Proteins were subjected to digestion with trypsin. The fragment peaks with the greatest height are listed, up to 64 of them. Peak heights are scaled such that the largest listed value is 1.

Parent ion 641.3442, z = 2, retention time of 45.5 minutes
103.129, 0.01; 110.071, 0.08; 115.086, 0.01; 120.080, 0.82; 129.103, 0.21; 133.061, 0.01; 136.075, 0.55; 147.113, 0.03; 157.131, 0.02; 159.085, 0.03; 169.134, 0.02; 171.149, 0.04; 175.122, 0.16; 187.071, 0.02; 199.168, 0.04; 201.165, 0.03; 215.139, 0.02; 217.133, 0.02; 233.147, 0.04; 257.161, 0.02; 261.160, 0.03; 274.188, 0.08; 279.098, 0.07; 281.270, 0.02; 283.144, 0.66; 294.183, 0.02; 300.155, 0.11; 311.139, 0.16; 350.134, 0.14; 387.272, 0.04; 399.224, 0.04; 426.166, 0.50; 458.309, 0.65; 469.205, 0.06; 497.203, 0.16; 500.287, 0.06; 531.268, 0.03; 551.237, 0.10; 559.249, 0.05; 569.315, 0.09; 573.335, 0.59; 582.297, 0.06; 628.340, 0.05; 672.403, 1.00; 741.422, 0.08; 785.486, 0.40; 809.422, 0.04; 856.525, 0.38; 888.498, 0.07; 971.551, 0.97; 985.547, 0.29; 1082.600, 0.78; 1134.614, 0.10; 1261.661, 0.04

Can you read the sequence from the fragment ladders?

Precursor m/z 641.3442, charge 2+, neutral mass 1280.674 Da.

y ions read from the C-terminal end; the starting point is water plus a proton (19.018):
y1 175.122: +156.104 = R
y2 274.188: +99.066 = V
y3 387.272: +113.084 = L/I
y4 458.309: +71.037 = A
y5 573.335: +115.026 = a mass that would fit D
y6 672.403: +99.068 = V
y7 785.486: +113.083 = L/I
y8 856.525: +71.039 = A
y9 971.551: +115.026 = D
y10 1134.614: +163.063 = Y
From the last y ion up to MH+: 147.07 = F

b series (read from the N-terminus; start 1.007, a proton):
b2 311.139: +310.132 = a gap consistent with F + Y
b3 426.166: +115.027 = D
b4 497.203: +71.037 = A

These steps get as far as FYDALV(115.026 Da)ALVR, leaving the gaps open. Read L as L or I.

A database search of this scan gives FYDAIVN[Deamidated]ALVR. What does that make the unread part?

115.026 = N[Deamidated] (calculated 115.027)
The peptide's calculated mass is 1280.676 Da.

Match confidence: secure
Ions assigned: Imm-F at 120.080; Imm-Y at 136.075; y1 at 175.122; internal DA at 187.071; y2-NH3 at 257.161; y2 at 274.188; internal YD at 279.098; a2 at 283.144; internal DAI at 300.155; b2 at 311.139; internal YDA at 350.134; y3 at 387.272; internal DAIV at 399.224; b3 at 426.166; y4 at 458.309; a4 at 469.205; b4 at 497.203; y5 at 573.335; y6 at 672.403; y7 at 785.486; y8 at 856.525; y9 at 971.551; y10 at 1134.614